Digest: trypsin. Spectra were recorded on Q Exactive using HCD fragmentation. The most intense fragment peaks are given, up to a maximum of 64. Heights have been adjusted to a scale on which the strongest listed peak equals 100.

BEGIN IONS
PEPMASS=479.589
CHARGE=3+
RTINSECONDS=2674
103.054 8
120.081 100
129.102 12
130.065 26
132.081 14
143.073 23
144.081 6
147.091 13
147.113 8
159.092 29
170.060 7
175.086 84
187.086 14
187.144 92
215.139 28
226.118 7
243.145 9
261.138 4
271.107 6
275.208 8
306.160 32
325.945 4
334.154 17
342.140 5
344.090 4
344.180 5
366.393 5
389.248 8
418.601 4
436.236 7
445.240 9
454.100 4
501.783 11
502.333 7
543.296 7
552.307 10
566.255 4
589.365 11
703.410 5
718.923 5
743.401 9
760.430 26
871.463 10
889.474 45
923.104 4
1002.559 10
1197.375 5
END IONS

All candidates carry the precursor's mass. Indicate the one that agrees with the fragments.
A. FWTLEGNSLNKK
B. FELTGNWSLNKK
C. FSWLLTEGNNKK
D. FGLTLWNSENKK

Choose A, FWTLEGNSLNKK. For the b and y ions, the match counts are 13 for A, 7 for B, 3 for C and 3 for D.

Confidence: confident
Peak annotations: 147.113 y1; 275.208 y2; 389.248 y3; 502.333 y4; 589.365 y5; 703.410 y6; 760.430 y7; 889.474 y8; 445.240 y8^2; 1002.559 y9; 501.783 y9^2; 552.307 y10^2; 334.154 b2; 129.102 y1-H2O; 743.401 y7-NH3; 871.463 y8-H2O; 436.236 y8-H2O^2; 543.296 y10-H2O^2; 306.160 a2; 187.144 internal TL-CO; 215.139 internal TL; 243.145 internal NK; 344.180 internal TLE; 120.081 Imm-F; 159.092 Imm-W